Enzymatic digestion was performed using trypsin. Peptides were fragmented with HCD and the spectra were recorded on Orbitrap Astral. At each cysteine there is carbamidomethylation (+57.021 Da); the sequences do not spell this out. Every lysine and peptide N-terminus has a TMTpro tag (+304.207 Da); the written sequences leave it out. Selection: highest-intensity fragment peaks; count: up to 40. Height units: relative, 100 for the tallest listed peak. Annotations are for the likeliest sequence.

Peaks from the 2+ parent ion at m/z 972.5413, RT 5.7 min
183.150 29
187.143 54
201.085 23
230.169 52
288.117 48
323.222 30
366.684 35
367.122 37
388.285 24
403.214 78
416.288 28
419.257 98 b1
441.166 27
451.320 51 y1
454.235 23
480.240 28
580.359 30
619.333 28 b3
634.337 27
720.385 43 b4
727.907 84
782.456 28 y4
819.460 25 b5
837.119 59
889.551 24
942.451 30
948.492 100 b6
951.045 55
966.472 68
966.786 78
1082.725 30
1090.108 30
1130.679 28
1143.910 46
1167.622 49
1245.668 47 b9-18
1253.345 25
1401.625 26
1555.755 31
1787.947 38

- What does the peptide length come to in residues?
  The peptide is 12 residues long.

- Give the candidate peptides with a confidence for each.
  NEATVETLTETK 98%

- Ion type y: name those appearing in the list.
  y1 and y4.

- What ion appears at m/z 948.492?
  Identity of m/z 948.492: b6 - the first 6 residues (NEATVE), charge 1+.